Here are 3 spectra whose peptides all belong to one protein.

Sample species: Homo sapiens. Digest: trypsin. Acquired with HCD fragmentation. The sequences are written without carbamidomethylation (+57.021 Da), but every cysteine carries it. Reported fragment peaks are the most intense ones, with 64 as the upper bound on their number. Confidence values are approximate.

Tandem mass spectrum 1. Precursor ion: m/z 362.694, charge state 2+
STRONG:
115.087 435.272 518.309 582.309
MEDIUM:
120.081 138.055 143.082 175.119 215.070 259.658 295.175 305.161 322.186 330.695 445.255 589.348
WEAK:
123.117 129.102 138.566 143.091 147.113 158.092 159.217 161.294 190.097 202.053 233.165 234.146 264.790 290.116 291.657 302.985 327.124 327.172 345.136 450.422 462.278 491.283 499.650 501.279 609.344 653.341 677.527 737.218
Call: AAM[+15.9949]LFR
Conf.: confident
Other candidates: none in contention
Marked peaks:
  518.309 y4-CH4SO
  435.272 y3
  115.087 a2
  582.309 y4
  322.186 y2
  175.119 y1
  295.175 y5-CH4SO 2+
  143.082 b2
  259.658 y4-CH4SO 2+
  330.695 precursor-CH4SO 2+
  589.348 y5-CH4SO
  120.081 immonium F
  305.161 y2-NH3
  290.116 b3
  653.341 y5
  327.172 y5 2+
  158.092 y1-NH3
  291.657 y4 2+

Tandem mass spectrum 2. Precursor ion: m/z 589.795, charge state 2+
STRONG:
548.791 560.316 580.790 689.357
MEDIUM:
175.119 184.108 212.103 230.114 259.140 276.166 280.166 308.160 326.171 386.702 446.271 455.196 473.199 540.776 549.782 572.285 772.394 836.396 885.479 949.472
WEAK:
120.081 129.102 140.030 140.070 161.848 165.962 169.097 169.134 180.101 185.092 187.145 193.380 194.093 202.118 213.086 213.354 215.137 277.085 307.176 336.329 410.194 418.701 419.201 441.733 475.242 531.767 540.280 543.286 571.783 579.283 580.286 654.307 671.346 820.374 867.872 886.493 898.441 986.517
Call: QTLM[+15.9949]ENGITR
Conf.: confident
Other candidates: none in contention
Marked peaks:
  580.790 precursor-H2O 2+
  689.357 y6
  560.316 y5
  836.396 y7
  885.479 y8-CH4SO
  446.271 y4
  949.472 y8
  772.394 y7-CH4SO
  212.103 b2-H2O
  276.166 y2
  326.171 b3-NH3
  175.119 y1
  230.114 b2
  386.702 y7-CH4SO 2+
  259.140 y2-NH3
  671.346 y6-H2O
  202.118 a2
  543.286 y5-NH3
  418.701 y7 2+
  475.242 y8 2+
  277.085 internal-M[+15.9949]E
  215.137 internal-TL
  213.086 b2-NH3
  187.145 internal-TL-CO

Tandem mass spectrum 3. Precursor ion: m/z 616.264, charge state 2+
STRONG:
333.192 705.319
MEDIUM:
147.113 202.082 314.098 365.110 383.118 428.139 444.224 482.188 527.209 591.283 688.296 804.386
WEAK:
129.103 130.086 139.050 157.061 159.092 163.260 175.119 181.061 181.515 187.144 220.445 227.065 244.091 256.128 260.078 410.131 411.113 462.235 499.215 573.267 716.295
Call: [-17.0265]-QDSNVNEEWK
Conf.: confident
Other candidates: none in contention
Marked peaks:
  705.319 y5
  333.192 y2
  428.139 b4
  804.386 y6
  527.209 b5
  147.113 y1
  202.082 internal-SN
  688.296 y5-NH3
  444.224 y3-H2O
  314.098 b3
  129.103 y1-H2O
  411.113 b4-NH3
  573.267 y4-H2O
  130.086 y1-NH3
  227.065 b2
  244.091 internal-NE
  462.235 y3
  499.215 a5
  410.131 b4-H2O
  159.092 immonium W

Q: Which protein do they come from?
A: Phosphoinositide 3-kinase regulatory subunit 4 (PIK3R4, Q99570).

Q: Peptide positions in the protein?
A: AAMLFR (98-103), QTLMENGITR (554-563), QDSNVNEEWK (851-860).

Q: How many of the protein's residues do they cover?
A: Coverage = 26/1358 residues = 2%.